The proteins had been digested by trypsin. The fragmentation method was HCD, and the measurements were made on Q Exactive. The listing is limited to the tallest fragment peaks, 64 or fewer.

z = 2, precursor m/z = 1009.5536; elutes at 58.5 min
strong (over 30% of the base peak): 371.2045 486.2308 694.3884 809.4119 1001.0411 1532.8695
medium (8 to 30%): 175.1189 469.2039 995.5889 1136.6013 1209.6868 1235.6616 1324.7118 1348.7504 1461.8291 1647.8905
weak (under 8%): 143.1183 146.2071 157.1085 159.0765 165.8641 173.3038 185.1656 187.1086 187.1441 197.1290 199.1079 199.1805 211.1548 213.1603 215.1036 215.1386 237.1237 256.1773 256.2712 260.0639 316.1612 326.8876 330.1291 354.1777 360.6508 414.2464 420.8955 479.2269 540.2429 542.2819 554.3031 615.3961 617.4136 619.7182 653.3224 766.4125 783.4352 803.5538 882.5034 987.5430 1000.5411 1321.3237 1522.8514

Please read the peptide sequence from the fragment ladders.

The neutral mass calculated from the precursor m/z 1009.5536 and charge 2+ is 2017.093 Da.

Reading from the C-terminal end, the y series starts at water plus a proton (19.018):
y1 175.1189: +156.1011 = R
y? 694.3884: +519.2695 = a gap (residues unknown)
y? 809.4119: +115.0235 = D
y? 1136.6013: +327.1894 = a gap (residues unknown)
y? 1235.6616: +99.0603 = V
y? 1348.7504: +113.0888 = L/I
y? 1461.8291: +113.0787 = L/I
y? 1532.8695: +71.0404 = A
y? 1647.8905: +115.0210 = D
Between the last y ion and the whole peptide (MH+): 370.21 = a gap (residues unknown)

The b ladder begins at 1.007 (a proton) and is read from the N-terminus:
b2 256.1773: +255.1700 = a gap (could be R + V, in either order)
b3 371.2045: +115.0272 = D
b4 486.2308: +115.0263 = D
b? 783.4352: +297.2044 = a gap (residues unknown)
b? 882.5034: +99.0682 = V
b? 995.5889: +113.0855 = L/I
b? 1209.6868: +214.0979 = a gap (could be D + V, in either order)
b? 1324.7118: +115.0250 = D
b? 1522.8514: +198.1396 = perhaps V + V

From b 1522.8514, y 175.1189 and the neutral mass: 321.14 = a gap (residues unknown)

From these steps alone: <gap 255.1700>DDALLVL<gap 214.0979>D<gap 198.1396><gap 321.14>R. Each L may be isoleucine.

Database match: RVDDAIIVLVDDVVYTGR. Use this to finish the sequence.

RV accounts for the 255.1700 gap (calc. 255.170).
VD accounts for the 214.0979 gap (calc. 214.095).
VV accounts for the 198.1396 gap (calc. 198.137).
YTG accounts for the 321.14 gap (calc. 321.132).
The whole peptide comes to 2017.084 Da, against 2017.093 measured.

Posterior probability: 99%
Annotated peaks:
157.1085  y1-H2O
159.0765  TG internal
175.1189  y1
185.1656  IV-CO internal
187.1086  VD-CO internal
213.1603  IV internal
215.1036  VD internal
256.1773  b2
316.1612  y3-NH3
330.1291  VDD internal
354.1777  b3-NH3
371.2045  b3
469.2039  b4-NH3
479.2269  y4-NH3
486.2308  b4
540.2429  b5-NH3
653.3224  b6-NH3
694.3884  y6
766.4125  b7-NH3
783.4352  b7
809.4119  y7
882.5034  b8
995.5889  b9
1000.5411  parent-H2O^2+
1001.0411  parent-NH3^2+
1136.6013  y10
1209.6868  b11
1235.6616  y11
1324.7118  b12
1348.7504  y12
1461.8291  y13
1522.8514  b14
1532.8695  y14
1647.8905  y15